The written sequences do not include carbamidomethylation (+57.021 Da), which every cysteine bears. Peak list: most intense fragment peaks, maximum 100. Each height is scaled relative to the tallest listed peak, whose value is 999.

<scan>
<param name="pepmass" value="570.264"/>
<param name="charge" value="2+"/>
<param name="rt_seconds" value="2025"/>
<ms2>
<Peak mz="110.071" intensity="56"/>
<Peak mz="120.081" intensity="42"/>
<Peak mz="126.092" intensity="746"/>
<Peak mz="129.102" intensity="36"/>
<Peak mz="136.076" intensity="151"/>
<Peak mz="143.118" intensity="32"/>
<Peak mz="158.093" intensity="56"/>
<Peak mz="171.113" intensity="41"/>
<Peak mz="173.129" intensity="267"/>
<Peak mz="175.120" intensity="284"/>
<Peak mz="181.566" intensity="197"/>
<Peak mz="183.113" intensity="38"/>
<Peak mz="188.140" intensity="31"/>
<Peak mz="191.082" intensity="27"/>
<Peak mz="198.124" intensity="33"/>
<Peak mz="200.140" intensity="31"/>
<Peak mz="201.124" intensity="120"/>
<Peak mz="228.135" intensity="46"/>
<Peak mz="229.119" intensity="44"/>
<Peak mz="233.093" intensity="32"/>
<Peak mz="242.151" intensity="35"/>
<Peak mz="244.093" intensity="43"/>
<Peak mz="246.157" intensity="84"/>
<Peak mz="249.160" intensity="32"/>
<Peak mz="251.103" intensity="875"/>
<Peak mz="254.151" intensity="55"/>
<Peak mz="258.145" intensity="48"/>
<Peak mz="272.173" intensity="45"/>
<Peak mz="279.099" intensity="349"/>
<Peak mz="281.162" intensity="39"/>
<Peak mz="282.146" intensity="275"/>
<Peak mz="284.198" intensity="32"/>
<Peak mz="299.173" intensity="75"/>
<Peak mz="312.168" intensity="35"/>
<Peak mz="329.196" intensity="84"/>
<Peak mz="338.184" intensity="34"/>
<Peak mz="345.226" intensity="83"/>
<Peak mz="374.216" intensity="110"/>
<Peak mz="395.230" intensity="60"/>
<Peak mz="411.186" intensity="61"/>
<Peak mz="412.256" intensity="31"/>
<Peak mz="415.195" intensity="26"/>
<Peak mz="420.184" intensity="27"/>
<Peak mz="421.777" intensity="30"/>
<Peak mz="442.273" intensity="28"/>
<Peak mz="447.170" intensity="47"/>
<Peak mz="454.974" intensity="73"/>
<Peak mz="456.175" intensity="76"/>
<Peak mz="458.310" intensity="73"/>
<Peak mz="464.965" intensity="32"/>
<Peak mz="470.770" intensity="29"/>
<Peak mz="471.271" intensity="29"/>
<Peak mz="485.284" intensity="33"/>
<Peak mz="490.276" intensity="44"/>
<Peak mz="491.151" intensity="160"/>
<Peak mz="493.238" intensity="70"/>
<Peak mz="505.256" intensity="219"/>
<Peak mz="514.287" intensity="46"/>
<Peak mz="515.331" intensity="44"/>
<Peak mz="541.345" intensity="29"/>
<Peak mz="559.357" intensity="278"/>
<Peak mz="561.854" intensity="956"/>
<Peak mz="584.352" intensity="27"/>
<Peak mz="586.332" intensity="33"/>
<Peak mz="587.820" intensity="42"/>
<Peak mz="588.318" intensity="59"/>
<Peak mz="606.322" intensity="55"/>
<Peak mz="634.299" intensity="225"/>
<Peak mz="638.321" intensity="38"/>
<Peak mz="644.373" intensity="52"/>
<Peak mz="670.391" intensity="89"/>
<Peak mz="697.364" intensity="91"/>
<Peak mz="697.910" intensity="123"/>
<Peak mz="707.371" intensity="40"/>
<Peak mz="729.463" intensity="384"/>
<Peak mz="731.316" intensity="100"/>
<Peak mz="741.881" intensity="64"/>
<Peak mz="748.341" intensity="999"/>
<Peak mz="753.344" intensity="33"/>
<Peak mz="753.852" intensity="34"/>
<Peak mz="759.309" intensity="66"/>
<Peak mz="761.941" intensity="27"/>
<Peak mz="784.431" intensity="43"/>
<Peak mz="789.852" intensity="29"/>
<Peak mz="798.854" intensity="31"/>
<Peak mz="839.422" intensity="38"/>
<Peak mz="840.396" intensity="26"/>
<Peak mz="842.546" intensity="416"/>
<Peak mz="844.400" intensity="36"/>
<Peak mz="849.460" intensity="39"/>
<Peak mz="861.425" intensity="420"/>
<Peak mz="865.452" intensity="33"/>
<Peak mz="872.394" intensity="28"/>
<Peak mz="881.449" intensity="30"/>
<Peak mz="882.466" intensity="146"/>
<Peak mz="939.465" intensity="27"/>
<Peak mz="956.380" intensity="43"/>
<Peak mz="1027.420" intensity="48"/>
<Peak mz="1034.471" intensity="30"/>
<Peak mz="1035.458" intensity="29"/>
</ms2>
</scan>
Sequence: DYINEMQAR (0.99)
Modified residues: none | Molecular formula: C47H74N14O17S | Share of listed intensity explained: 35% | Cleavages seen: 7 of 8 | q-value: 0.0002 | Taxon: Saccharomyces cerevisiae
Assignments: [(175.120, "y1"), (246.157, "y2"), (374.216, "y3"), (505.256, "y4"), (634.299, "y5"), (748.341, "y6"), (861.425, "y7"), (279.099, "b2"), (158.093, "y1-17"), (731.316, "y6-17"), (844.400, "y7-17"), (251.103, "a2"), (136.076, "immonium Y")]

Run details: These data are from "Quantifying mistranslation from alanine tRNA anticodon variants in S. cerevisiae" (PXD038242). Sample organism: Saccharomyces cerevisiae. Recorded for this sample: material: cells; medium: medium lacking leucine and uracil. Digested with trypsin. Mass spectrometer Orbitrap Eclipse, fragmentation HCD.